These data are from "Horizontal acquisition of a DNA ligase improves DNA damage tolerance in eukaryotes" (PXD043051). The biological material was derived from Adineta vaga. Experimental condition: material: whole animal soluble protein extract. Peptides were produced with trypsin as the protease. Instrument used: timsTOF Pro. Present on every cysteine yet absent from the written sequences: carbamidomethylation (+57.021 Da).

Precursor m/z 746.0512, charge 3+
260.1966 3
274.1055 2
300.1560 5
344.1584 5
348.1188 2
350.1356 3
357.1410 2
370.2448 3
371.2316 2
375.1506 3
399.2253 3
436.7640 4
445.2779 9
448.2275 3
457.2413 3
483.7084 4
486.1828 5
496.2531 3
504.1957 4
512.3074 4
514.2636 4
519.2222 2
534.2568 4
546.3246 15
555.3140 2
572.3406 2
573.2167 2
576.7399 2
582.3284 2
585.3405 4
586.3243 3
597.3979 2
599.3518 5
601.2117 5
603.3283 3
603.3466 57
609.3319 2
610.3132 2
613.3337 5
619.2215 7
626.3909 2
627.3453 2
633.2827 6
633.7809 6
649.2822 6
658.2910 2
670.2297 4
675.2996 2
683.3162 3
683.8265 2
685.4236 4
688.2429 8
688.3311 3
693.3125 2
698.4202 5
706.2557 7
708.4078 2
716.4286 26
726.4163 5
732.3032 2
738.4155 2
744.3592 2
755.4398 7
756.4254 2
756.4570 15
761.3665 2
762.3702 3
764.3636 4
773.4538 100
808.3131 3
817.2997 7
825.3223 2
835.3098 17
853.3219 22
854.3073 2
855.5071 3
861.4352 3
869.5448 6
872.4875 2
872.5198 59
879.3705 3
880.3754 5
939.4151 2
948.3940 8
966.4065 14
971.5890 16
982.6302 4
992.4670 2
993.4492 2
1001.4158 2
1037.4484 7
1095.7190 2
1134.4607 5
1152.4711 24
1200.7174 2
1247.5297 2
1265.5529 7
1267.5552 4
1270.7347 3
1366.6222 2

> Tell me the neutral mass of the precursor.
2235.132 Da [(m/z − 1.00728) × 3].

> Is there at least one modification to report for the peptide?
No, none to report.

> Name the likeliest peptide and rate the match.
1. SGETEDSFIADLVVGLGTGQIK | 99%

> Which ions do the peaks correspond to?
* 260.1966 = y2
* 274.1055 = b3
* 300.1560 = internal IAD
* 344.1584 = internal GTGQ
* 350.1356 = internal DSF
* 357.1410 = b4-18
* 370.2448 = y3-18
* 371.2316 = y3-17
* 375.1506 = b4
* 399.2253 = internal ADLV
* 436.7640 = y9^2+
* 445.2779 = y4
* 486.1828 = b5-18
* 504.1957 = b5
* 546.3246 = y5
* 585.3405 = y6-18
* 586.3243 = y6-17
* 601.2117 = b6-18
* 603.3466 = y6
* 619.2215 = b6
* 688.2429 = b7-18
* 698.4202 = y7-18
* 706.2557 = b7
* 716.4286 = y7
* 755.4398 = y8-18
* 756.4254 = y8-17
* 773.4538 = y8
* 825.3223 = a8
* 835.3098 = b8-18
* 853.3219 = b8
* 872.5198 = y9
* 948.3940 = b9-18
* 966.4065 = b9
* 971.5890 = y10
* 1037.4484 = b10
* 1134.4607 = b11-18
* 1152.4711 = b11
* 1265.5529 = b12
* 1270.7347 = y13

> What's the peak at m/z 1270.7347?
The m/z 1270.7347 peak is y13, meaning the last 13 residues (ADLVVGLGTGQIK), charge 1+.

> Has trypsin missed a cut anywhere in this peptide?
No.

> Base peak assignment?
The annotation at m/z 773.4538 is y8, which stands for the last 8 residues (GLGTGQIK), charge 1+.